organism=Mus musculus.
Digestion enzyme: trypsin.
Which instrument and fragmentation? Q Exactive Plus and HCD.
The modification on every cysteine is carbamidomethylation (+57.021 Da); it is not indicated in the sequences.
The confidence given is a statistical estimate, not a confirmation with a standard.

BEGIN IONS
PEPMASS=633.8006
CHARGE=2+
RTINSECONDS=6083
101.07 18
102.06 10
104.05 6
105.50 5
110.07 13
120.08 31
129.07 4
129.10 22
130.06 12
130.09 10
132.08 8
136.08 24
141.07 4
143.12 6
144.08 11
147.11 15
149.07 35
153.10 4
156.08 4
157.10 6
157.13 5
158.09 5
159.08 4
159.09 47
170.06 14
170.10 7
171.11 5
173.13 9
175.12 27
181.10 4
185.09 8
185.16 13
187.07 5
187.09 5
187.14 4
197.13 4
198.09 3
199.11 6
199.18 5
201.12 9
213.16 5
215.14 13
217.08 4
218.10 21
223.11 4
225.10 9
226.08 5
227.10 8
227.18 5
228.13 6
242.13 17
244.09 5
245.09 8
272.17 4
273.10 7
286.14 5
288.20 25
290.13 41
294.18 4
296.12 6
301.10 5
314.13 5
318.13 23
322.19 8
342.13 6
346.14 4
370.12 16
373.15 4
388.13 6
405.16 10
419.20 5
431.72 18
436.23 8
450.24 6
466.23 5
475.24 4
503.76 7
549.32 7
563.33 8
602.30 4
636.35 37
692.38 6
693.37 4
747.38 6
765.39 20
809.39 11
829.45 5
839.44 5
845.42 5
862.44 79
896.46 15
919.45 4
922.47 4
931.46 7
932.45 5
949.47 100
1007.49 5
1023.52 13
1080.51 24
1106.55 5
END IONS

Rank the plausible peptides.
WMSPESINFR
Assignment confidence: firm
Runners-up: none close

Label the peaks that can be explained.
102.06 [imm(E)], 104.05 [imm(M)], 120.08 [imm(F)], 157.10 [internal SP-CO], 158.09 [y1-NH3], 159.09 [imm(W)], 173.13 [internal SI-CO], 175.12 [y1], 185.09 [internal SP], 199.11 [internal PE-CO], 201.12 [internal SI], 217.08 [internal ES], 227.10 [internal PE], 228.13 [internal IN], 290.13 [a2], 296.12 [internal SPE-H2O], 314.13 [internal SPE], 318.13 [b2], 322.19 [y2], 405.16 [b3], 419.20 [y3-NH3], 431.72 [y7²⁺], 436.23 [y3], 466.23 [y8-H2O²⁺], 475.24 [y8²⁺], 549.32 [y4], 636.35 [y5], 747.38 [y6-H2O], 765.39 [y6], 862.44 [y7], 931.46 [y8-H2O], 932.45 [y8-NH3], 949.47 [y8], 1080.51 [y9]
Further peaks fit a co-eluting peptide: LEQGFELQFR (2+, m/z 633.83): 450.24 [y3], 563.33 [y4], 839.44 [y6], 896.46 [y7]